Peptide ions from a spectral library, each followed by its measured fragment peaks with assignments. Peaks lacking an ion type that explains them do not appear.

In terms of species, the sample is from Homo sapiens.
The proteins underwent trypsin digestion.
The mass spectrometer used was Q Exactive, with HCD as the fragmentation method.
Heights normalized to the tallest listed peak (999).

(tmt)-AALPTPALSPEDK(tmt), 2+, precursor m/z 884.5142
141.102(15) <int. PA-CO>
169.097(44) <int. PA>
199.108(18) <int. PT>
230.170(565) <tag ion>
273.212(103) <a1>
282.182(25) <int. ALP>
301.208(364) <b1>
344.249(180) <a2>
367.198(28) <int. PTPA>
369.213(25) <int. PALS>
372.244(999) <b2>
376.276(501) <y1>
457.333(210) <a3>
480.282(16) <int. PTPAL>
485.329(823) <b3>
491.302(126) <y2>
567.313(23) <int. PTPALS>
582.381(20) <b4>
655.434(25) <a5>
683.430(145) <b5>
717.398(503) <y4>
786.416(27) <y5-H2O>
804.430(285) <y5>
823.529(20) <a7>
851.517(52) <b7>
917.516(80) <y6>
964.601(23) <b8>
1051.630(24) <b9>
1085.602(313) <y8>
1186.658(21) <y9>
1283.704(293) <y10>
1396.781(20) <y11>
1467.831(22) <y12>
Conf.: 99%

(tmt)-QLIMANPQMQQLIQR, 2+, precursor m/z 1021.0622
158.092(23) <y1-NH3>
175.119(224) <y1>
226.119(152) <int. PQ>
227.175(20) <int. LI>
230.170(563) <tag ion>
242.150(49) <int. QL>
257.124(24) <int. QQ>
260.107(40) <int. QM>
286.151(69) <y2-NH3>
303.177(55) <y2>
330.234(367) <a1>
357.159(67) <int. PQM>
358.229(999) <b1>
388.165(48) <int. QMQ>
416.262(18) <y3>
443.318(203) <a2>
471.313(824) <b2>
485.217(86) <int. PQMQ>
501.249(42) <int. MQQL>
529.348(23) <y4>
556.402(119) <a3>
584.397(522) <b3>
613.276(57) <int. PQMQQ>
657.404(53) <y5>
715.438(324) <b4>
726.361(61) <int. PQMQQL>
785.465(57) <y6>
786.473(225) <b5>
872.525(45) <a6>
900.518(339) <b6>
916.503(63) <y7>
1012.556(49) <precursor-NH3++>
1125.628(72) <b8>
1141.614(279) <y9>
1255.657(162) <y10>
1309.659(23) <y11-NH3>
1326.693(165) <y11>
1457.736(265) <y12>
1458.739(281) <y12 isotope>
1570.817(157) <y13>
1683.912(90) <y14>
1684.906(164) <y14 isotope>
Conf.: 99%

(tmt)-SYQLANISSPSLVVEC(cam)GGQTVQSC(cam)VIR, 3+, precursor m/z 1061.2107
133.043(53) <imm C(cam)>
136.076(48) <imm Y>
167.082(220) <int. SP-H2O>
175.119(323) <y1>
185.092(142) <int. SP>
230.170(347) <tag ion>
280.166(201) <int. PSL-H2O>
288.202(57) <y2>
298.176(211) <int. PSL>
387.270(43) <y3>
397.245(117) <int. PSLV>
480.264(125) <b2>
547.302(138) <y4>
580.326(50) <a3>
608.324(401) <b3>
634.335(240) <y5>
721.409(437) <b4>
762.393(359) <y6>
792.445(477) <b5>
861.460(243) <y7>
906.488(999) <b6>
962.505(267) <y8>
991.574(63) <a7>
1019.570(525) <b7>
1088.594(115) <b8-H2O>
1090.567(130) <y9>
1106.603(322) <b8>
1147.584(204) <y10>
1175.624(238) <b9-H2O>
1193.632(436) <b9>
1204.611(450) <y11>
1364.644(427) <y12>
1377.724(49) <b11>
1475.675(55) <y13-H2O>
1493.684(324) <y13>
1592.748(374) <y14>
1691.821(156) <y15>
Conf.: 99%

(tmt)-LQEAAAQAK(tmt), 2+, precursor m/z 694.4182
230.170(999) <tag ion>
258.108(15) <int. QE>
315.260(243) <a1>
329.146(19) <int. QEA>
343.254(377) <b1>
376.276(307) <y1>
430.287(23) <y2-NH3>
443.317(50) <a2>
447.312(225) <y2>
471.312(240) <b2>
558.344(54) <y3-NH3>
572.361(134) <a3>
575.370(167) <y3>
600.355(329) <b3>
643.397(53) <a4>
646.408(223) <y4>
671.392(290) <b4>
685.416(18) <precursor-H2O++>
685.907(74) <precursor-NH3++>
714.434(44) <a5>
717.446(226) <y5>
742.429(319) <b5>
785.472(43) <a6>
788.482(217) <y6>
813.466(210) <b6>
899.519(16) <y7-H2O>
913.532(20) <a7>
917.526(122) <y7>
941.524(160) <b7>
1012.562(92) <b8>
1028.561(57) <y8-NH3>
1045.584(163) <y8>
Conf.: 99%